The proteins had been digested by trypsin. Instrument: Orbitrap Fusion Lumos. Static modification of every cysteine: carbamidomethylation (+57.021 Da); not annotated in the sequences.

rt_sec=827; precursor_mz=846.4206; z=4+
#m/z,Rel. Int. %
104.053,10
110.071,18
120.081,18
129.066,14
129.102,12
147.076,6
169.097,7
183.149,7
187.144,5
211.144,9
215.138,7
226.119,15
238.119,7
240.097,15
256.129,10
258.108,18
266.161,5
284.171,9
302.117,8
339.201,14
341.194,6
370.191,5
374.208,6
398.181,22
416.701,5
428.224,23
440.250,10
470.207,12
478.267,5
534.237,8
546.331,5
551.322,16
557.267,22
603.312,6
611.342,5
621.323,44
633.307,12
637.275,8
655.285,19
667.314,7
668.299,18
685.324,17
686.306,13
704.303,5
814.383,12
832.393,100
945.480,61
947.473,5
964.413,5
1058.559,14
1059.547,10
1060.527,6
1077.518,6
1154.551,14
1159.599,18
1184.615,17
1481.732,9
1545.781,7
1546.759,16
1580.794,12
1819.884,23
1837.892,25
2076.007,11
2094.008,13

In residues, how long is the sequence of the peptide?
Length: 29 residues.

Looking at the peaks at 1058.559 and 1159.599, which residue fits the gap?
Observed difference: 101.040. Matching residue: threonine (T). Residue mass: 101.048.

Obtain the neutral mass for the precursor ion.
M = (m/z − 1.00728) × 4 = 3381.653 Da.

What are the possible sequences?
EQPYHPPDIKPLYCVPASMTLLFQESGHK (0.99)

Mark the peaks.
m/z 104.053: imm M
m/z 110.071: imm H
m/z 120.081: imm F
m/z 129.102: y1-H2O
m/z 169.097: int PA
m/z 183.149: int PL-CO
m/z 187.144: int TL-CO
m/z 211.144: int PL
m/z 215.138: int TL
m/z 226.119: int QP
m/z 238.119: int PAS-H2O
m/z 240.097: b2-H2O
m/z 256.129: int PAS
m/z 258.108: b2
m/z 266.161: y2-H2O
m/z 284.171: y2
m/z 341.194: y3
m/z 374.208: int PLY
m/z 398.181: int PYH
m/z 416.701: y7(2+)
m/z 428.224: y4
m/z 534.237: int PLYC
m/z 551.322: int PPDIK
m/z 557.267: y5
m/z 633.307: int PLYCV
m/z 637.275: b5-H2O
m/z 655.285: b5
m/z 667.314: y6-H2O
m/z 668.299: y6-NH3
m/z 685.324: y6
m/z 814.383: y7-H2O
m/z 832.393: y7
m/z 945.480: y8
m/z 964.413: b8
m/z 1058.559: y9
m/z 1154.551: b20-NH3(2+)
m/z 1159.599: y10
m/z 1545.781: y14
m/z 1819.884: b15-H2O
m/z 1837.892: b15
m/z 2076.007: b18-NH3

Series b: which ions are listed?
b2, b5, b8 and b15.